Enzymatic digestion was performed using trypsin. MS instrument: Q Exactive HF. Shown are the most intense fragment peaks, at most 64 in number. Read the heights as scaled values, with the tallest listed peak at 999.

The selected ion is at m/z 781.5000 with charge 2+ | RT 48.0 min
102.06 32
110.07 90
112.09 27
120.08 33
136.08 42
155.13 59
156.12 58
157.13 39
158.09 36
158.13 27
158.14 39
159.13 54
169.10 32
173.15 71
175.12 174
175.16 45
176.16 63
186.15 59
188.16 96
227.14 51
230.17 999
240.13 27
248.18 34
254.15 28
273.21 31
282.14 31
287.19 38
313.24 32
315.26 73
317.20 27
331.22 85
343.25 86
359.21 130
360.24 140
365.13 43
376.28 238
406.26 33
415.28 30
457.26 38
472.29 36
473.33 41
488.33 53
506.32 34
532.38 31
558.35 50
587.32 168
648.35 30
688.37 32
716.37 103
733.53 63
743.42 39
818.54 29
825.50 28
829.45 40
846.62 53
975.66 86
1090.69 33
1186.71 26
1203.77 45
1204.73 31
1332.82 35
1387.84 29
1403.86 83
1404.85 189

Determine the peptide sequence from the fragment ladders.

Precursor at m/z 781.5000 and 2+, hence neutral mass 1560.985 Da.

y series, read from the C-terminus, beginning at water plus a proton (19.018):
y1 376.28: +357.26 = K(+229.16)
y2 733.53: +357.25 = K(+229.16)
y3 846.62: +113.09 = L/I
y4 975.66: +129.04 = E
y5 1090.69: +115.03 = D
y6 1203.77: +113.08 = L/I
Going from the last y ion to the whole peptide (MH+): 358.22 = E with the terminal +229.16

Here is the b series, read from the N-terminus and starting from a proton (1.007):
b1 359.21: +358.20 = E with the terminal +229.16
b2 472.29: +113.08 = L/I
b3 587.32: +115.03 = D
b4 716.37: +129.05 = E
b5 829.45: +113.08 = L/I
b6 1186.71: +357.26 = K(+229.16)
What remains between the final b ion and the whole peptide (MH+, less water)? 357.27 = K(+229.16)

The peptide in the match is (tmt)-ELDELK(tmt)K(tmt), at 1560.970 Da by calculation. The masses do not tell L from I, so that choice is not read from the ladders.

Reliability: probable
Explained peaks: y1 (376.28), y2 (733.53), y3 (846.62), y4 (975.66), y4^2 (488.33), y5 (1090.69), y6 (1203.77), b1 (359.21), b2 (472.29), b3 (587.32), b4 (716.37), b5 (829.45), b6 (1186.71), a1 (331.22), a4 (688.37), imm E (102.06), intact tag (230.17)